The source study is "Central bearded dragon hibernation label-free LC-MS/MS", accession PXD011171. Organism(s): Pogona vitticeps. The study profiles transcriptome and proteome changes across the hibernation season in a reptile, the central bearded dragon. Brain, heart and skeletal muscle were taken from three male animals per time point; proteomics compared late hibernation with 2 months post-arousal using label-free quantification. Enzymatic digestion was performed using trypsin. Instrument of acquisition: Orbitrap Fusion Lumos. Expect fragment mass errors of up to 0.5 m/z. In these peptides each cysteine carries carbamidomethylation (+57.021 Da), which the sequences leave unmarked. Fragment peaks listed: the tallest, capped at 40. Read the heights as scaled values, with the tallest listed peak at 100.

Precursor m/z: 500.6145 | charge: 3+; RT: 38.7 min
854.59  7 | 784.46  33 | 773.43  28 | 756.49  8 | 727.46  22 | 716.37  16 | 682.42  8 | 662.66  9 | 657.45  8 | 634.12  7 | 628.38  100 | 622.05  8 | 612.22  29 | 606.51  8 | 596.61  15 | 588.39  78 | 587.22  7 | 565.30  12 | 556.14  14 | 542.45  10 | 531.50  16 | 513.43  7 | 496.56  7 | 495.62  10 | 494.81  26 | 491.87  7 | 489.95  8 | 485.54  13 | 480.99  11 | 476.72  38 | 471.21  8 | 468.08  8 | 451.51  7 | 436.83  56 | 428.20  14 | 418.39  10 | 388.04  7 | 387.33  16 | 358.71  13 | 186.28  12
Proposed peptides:
#1 TRLAADVGKGLNER, 99%
PTMs: none | Formula: C62H110N22O21 | Intensity explained: 60% | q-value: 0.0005 | Source protein: ADP/ATP translocase (SLC25A4, A0A6J0UGC9) | Location: 139-152
Peaks accounted for: b3²⁺ (186.28), y6²⁺ (358.71), y7²⁺ (387.33), y3 (418.39), y8²⁺ (436.83), b10²⁺ or y9-H2O²⁺ (485.54), b5 (513.43), y11²⁺ (565.30), y5 (588.39), y12²⁺ (622.05), b6 (628.38), y6 (716.37), b7 (727.46), y7 (773.43), b8 (784.46), y8-H2O (854.59)